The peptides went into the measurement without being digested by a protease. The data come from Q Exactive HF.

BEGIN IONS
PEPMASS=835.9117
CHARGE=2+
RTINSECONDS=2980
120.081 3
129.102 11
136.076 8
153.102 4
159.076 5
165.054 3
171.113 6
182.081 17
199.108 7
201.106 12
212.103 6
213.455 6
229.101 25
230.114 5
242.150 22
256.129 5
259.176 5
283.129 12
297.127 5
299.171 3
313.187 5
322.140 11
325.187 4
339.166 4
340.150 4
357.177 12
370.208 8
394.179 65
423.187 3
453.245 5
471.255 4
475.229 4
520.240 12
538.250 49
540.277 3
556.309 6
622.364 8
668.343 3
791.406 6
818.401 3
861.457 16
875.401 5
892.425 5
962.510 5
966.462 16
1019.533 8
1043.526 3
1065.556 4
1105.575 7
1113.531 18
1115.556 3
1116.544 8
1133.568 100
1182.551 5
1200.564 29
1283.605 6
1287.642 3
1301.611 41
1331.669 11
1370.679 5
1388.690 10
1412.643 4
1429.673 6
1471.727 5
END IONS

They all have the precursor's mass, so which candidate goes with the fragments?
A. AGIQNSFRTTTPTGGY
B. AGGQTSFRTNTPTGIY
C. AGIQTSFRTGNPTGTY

The answer is C. Series b and y, matched ions: 5 for A, 1 for B and 18 for C.

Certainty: high
Matched peaks: 120.08 F immonium, 136.08 Y immonium, 159.08 internal-TG, 171.11 internal-GI, 182.08 y1, 199.11 internal-PT, 212.10 internal-NP, 230.11 internal-QT, 242.15 b3, 256.13 internal-PTG, 283.13 y2, 299.17 internal-GIQ, 322.14 y3-H2O, 340.15 y3, 357.18 internal-PTGT, 370.21 b4, 423.19 y4-H2O, 453.25 b5-H2O, 471.26 b5, 520.24 y5-H2O, 538.25 y5, 540.28 b6-H2O, 861.46 b8, 962.51 b9, 966.46 y9, 1019.53 b10, 1105.58 a11, 1113.53 y10, 1115.56 b11-H2O, 1116.54 b11-NH3, 1133.57 b11, 1182.55 y11-H2O, 1200.56 y11, 1283.61 y12-H2O, 1301.61 y12, 1331.67 b13, 1370.68 b14-H2O, 1388.69 b14, 1412.64 y13-NH3, 1429.67 y13, 1471.73 b15-H2O